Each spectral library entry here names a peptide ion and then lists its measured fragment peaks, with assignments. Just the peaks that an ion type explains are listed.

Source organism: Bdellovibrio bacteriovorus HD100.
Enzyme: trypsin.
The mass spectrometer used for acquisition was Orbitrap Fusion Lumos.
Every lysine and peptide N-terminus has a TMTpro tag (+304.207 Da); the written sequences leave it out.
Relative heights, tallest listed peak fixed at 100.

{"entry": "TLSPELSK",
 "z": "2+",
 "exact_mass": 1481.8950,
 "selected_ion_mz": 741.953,
 "mz": [305.213, 314.134, 378.266, 406.261, 451.319, 491.349, 501.334, 519.345, 538.351, 578.381, 588.367, 606.377, 651.434, 732.951, 780.481, 832.471, 859.522, 877.529, 917.561, 945.555, 964.560, 1004.599, 1014.580, 1032.586, 1077.644],
 "rel": [16, 2, 7, 51, 29, 9, 8, 37, 40, 12, 11, 73, 29, 12, 4, 33, 3, 100, 5, 24, 38, 3, 3, 16, 20],
 "label": ["intact tag", "int(SPE)", "a1", "b1", "y1", "a2", "b2-H2O", "b2", "y2", "a3", "b3-H2O", "b3", "y3", "precursor-H2O++", "y4", "b5", "y5-H2O", "y5", "a6", "b6", "y6", "a7", "b7-H2O", "b7", "y7"]}
Est. probability: 99%

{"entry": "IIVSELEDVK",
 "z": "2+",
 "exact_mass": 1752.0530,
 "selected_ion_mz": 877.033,
 "mz": [305.214, 390.303, 418.298, 451.319, 503.387, 531.382, 550.387, 602.454, 630.449, 665.415, 699.473, 717.482, 776.443, 794.458, 818.528, 828.511, 846.525, 868.026, 907.540, 959.606, 1036.580, 1088.647, 1105.613, 1123.616, 1203.678, 1222.684, 1274.754, 1302.744, 1335.769],
 "rel": [26, 37, 100, 68, 5, 61, 63, 4, 51, 28, 3, 16, 4, 24, 5, 5, 40, 9, 22, 20, 11, 19, 3, 39, 52, 32, 4, 20, 32],
 "label": ["intact tag", "a1", "b1", "y1", "a2", "b2", "y2", "a3", "b3", "y3", "b4-H2O", "b4", "y4-H2O", "y4", "a5", "b5-H2O", "b5", "precursor-H2O++", "y5", "b6", "y6", "b7", "y7-H2O", "y7", "b8", "y8", "a9", "b9", "y9"]}
Est. probability: 99%

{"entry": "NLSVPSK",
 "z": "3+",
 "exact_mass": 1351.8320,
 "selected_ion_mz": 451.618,
 "mz": [305.214, 318.206, 391.262, 419.257, 434.293, 504.344, 520.341, 532.341, 538.351, 591.378, 601.362, 617.393, 619.374, 635.404, 690.448, 700.429, 718.439, 734.472],
 "rel": [32, 48, 4, 75, 20, 9, 4, 42, 100, 9, 72, 3, 74, 68, 9, 6, 14, 3],
 "label": ["intact tag", "y3++", "a1", "b1", "y1-NH3", "a2", "y2-H2O", "b2", "y2", "a3", "b3-H2O", "y3-H2O", "b3", "y3", "a4", "b4-H2O", "b4", "y4"]}
Est. probability: 95%